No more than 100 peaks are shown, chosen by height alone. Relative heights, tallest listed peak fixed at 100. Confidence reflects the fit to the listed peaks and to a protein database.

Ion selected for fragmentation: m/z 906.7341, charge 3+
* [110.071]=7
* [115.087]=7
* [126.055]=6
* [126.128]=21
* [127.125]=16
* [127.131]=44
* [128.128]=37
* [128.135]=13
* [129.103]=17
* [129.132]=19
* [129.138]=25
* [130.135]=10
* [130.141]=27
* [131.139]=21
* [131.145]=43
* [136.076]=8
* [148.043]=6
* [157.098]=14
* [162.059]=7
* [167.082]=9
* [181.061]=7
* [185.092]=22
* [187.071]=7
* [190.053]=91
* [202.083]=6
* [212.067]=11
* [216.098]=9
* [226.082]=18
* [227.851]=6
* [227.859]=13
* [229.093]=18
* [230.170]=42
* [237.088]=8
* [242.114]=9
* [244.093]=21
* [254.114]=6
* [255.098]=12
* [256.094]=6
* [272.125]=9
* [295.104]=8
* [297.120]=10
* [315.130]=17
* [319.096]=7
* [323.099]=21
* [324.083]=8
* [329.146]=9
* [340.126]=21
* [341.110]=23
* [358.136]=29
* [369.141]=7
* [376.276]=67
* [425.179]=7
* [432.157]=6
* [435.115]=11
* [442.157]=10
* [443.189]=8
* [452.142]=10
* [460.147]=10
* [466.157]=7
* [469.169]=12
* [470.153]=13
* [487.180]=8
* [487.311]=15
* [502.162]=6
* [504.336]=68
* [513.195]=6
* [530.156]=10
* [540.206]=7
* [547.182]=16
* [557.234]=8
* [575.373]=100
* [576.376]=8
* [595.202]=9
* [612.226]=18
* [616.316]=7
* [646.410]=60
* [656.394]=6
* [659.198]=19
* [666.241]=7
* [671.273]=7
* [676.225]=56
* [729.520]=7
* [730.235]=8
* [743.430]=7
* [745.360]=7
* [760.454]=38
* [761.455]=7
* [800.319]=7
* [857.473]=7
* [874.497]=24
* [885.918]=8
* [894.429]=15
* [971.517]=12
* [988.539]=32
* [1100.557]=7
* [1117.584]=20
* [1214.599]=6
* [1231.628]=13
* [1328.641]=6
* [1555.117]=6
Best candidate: (ac)-M(ox)ENNEAPSPSGSNNNENNNAAQK(tmt)
How sure: very strong
Close rivals: none
Modifications: acetylation on the N-terminus, oxidation on M1 and a TMT 6/10/11-plex tag on K23
Molecular formula: C103[13C]4H169N34[15N]O46S
Theoretical neutral mass: 2717.1786 Da
Error: +0.7 ppm
Matched intensity: 80%
Bond coverage: 14 of 22
From protein: Isoform A of Synaptobrevin (Syb, P18489-3)
Position in protein: 1-23
Taxon: Drosophila melanogaster
Stretches of unproven order: A6-S8, P9-N14
Explained peaks:
ion	m/z
tag reporter	126.13
tag reporter	127.13
tag reporter	127.13
tag reporter	128.13
tag reporter	128.14
tag reporter	129.13
tag reporter	129.14
tag reporter	130.14
tag reporter	130.14
tag reporter	131.14
tag reporter	131.15
PS-CO internal	157.10
a1	162.06
PS-H2O internal	167.08
PS internal	185.09
b1	190.05
SN internal	202.08
EN-CO internal	216.10
EN-H2O internal	226.08
NN internal	229.09
intact tag	230.17
PSG internal	242.11
EN internal	244.09
SPS-H2O internal	254.11
b2-CH4SO	255.10
SPS internal	272.13
NEA-H2O internal	297.12
NEA internal	315.13
b2	319.10
SPSG internal	329.15
ENN-H2O internal	340.13
ENN internal	358.14
b3-CH4SO	369.14
y1	376.28
PSGSN internal	443.19
ENNE internal	487.18
y2-NH3	487.31
y2	504.34
b4-NH3	530.16
b4	547.18
PSGSNN internal	557.23
y3	575.37
y3 isotope	576.38
b5-CH4SO	612.23
y9 2+	616.32
y4	646.41
b5-NH3	659.20
b5	676.23
b6-NH3	730.24
y5-NH3	743.43
y5	760.45
y5 isotope	761.46
y6-NH3	857.47
y6	874.50
y15-NH3 2+	885.92
y15 2+	894.43
y7-NH3	971.52
y7	988.54
y8-NH3	1100.56
y8	1117.58
y9-NH3	1214.60
y9	1231.63
y10-NH3	1328.64

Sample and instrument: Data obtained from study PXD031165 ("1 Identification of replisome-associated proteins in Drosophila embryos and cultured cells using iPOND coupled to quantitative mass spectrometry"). This one is from Drosophila melanogaster. Sample conditions: extract: iPOND streptavidin pull-down of EdU-labelled nascent chromatin; multiplexed conditions: EdU pulse and thymidine chase replicates. Digested with trypsin. The method of fragmentation was HCD.